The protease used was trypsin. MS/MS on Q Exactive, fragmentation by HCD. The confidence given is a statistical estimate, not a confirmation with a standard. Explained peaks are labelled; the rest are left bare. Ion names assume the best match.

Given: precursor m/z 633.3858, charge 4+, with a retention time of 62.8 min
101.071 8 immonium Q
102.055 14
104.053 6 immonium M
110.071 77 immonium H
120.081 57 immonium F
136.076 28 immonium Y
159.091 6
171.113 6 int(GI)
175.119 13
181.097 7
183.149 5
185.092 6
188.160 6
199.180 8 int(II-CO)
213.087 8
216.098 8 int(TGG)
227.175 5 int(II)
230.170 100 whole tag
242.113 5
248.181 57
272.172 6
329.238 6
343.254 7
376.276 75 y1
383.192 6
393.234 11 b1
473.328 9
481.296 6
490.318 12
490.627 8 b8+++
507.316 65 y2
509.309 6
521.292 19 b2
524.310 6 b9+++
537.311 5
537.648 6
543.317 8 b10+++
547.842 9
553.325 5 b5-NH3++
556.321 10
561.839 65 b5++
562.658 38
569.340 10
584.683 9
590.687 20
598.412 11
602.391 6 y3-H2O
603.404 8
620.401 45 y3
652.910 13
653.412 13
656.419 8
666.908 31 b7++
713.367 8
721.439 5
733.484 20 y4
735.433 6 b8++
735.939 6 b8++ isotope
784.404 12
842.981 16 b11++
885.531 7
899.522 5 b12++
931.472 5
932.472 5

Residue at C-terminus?
Lysine (K)

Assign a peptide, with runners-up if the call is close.
[TMT6plex]-YQPFK[TMT6plex]PLHTGGIIIMK[TMT6plex], probability 99%

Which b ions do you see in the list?
b1, b2, b5, b7, b8, b9, b10, b11 and b12.